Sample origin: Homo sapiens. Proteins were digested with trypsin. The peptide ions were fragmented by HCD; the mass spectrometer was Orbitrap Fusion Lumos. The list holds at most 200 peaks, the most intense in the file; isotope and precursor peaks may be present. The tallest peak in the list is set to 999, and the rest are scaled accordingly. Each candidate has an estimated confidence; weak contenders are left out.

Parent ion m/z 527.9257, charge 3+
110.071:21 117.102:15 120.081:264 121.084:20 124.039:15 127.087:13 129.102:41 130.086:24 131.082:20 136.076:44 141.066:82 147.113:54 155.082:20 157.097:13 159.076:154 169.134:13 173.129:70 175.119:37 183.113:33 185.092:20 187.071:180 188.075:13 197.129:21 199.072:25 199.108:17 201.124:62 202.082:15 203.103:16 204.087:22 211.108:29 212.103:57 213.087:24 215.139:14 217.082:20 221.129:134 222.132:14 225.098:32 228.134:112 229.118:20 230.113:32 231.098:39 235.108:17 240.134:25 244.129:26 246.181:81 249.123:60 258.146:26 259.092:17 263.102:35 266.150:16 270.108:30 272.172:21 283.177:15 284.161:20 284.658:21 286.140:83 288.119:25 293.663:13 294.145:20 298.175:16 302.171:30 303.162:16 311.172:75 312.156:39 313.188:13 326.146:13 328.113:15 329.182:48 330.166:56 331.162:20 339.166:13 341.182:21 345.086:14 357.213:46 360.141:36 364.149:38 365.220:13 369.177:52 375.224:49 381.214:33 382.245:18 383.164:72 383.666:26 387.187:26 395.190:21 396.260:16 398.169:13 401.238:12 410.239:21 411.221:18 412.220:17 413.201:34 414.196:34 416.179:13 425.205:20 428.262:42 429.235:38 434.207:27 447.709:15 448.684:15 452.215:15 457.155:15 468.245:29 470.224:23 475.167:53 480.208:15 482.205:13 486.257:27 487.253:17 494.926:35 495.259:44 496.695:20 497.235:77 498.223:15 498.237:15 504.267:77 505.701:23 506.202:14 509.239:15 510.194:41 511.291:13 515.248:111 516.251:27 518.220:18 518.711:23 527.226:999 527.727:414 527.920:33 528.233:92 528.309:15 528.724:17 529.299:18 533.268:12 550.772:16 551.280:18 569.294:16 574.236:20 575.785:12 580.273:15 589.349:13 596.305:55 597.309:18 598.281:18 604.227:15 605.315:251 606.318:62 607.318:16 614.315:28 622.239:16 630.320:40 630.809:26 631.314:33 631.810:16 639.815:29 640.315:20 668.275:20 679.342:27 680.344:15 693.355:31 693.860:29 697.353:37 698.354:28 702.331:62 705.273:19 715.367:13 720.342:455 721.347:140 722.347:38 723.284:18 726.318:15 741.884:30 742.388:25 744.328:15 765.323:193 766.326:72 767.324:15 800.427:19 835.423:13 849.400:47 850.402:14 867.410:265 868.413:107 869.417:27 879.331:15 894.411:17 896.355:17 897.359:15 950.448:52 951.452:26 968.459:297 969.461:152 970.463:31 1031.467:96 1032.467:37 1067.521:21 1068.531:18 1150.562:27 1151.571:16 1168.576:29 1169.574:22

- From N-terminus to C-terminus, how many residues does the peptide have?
  A total of 14 residues.

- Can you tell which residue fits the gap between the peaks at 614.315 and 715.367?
  The gap amounts to 101.052; the matching residue is threonine (T) at residue mass 101.048.

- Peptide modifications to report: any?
  No, none to report.

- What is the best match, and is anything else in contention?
  1) GEVQTVTFDTEEVK (prob. 99%)

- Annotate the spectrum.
  imm(F) 120.081
imm(F) M+1 121.084
y(1)-H2O+ 129.102
y(1)-NH3+ 130.086
y(1)+ 147.113
a(2)+ 159.076
internal-TV-CO 173.129
internal-TV-H2O 183.113
b(2)+ 187.071
b(2)+ M+1 188.075
internal-DT-H2O 199.072
internal-TV 201.124
internal-TE-CO 203.103
internal-EV-H2O 211.108
internal-QT-H2O 212.103
internal-TE-H2O 213.087
internal-DT 217.082
internal-TF-CO 221.129
internal-TF-CO M+1 222.132
internal-VQ 228.134
internal-EV 229.118
internal-QT 230.113
internal-TE 231.098
internal-FD-CO 235.108
y(2)+ 246.181
internal-TF 249.123
a(3)+ 258.146
internal-EE 259.092
internal-FD 263.102
internal-TVT-H2O 284.161
b(3)+ 286.140
internal-TVT 302.171
y(5)++ 303.162
internal-VQT-H2O 311.172
internal-VQT 329.182
y(3)-H2O+ 357.213
internal-TEE 360.141
internal-TFD 364.149
y(3)+ 375.224
b(4)+ 414.196
y(7)-H2O++ 425.205
y(7)++ 434.207
internal-DTEE 475.167
y(4)-H2O+ 486.257
a(5)+ 487.253
b(5)-H2O+ 497.235
b(5)-NH3+ 498.223
b(5)-H2O+ M+1 498.237
y(4)+ 504.267
b(5)+ 515.248
b(5)+ M+1 516.251
y(10)-H2O++ 575.785
b(6)-H2O+ 596.305
b(6)-H2O+ M+1 597.309
y(5)+ 605.315
y(5)+ M+1 606.318
y(5)+ M+2 607.318
b(6)+ 614.315
y(11)-H2O++ 639.815
y(11)-H2O++ M+1 640.315
b(7)-H2O+ 697.353
b(7)-H2O+ M+1 698.354
y(6)-H2O+ 702.331
b(7)+ 715.367
y(6)+ 720.342
y(6)+ M+1 721.347
y(6)+ M+2 722.347
y(7)-H2O+ 849.400
y(7)-H2O+ M+1 850.402
y(7)+ 867.410
y(7)+ M+1 868.413
y(7)+ M+2 869.417
y(8)-H2O+ 950.448
y(8)-H2O+ M+1 951.452
y(8)+ 968.459
y(8)+ M+1 969.461
y(8)+ M+2 970.463
y(9)+ 1067.521
y(9)+ M+1 1068.531
y(10)-H2O+ 1150.562
y(10)-H2O+ M+1 1151.571
y(10)+ 1168.576
y(10)+ M+1 1169.574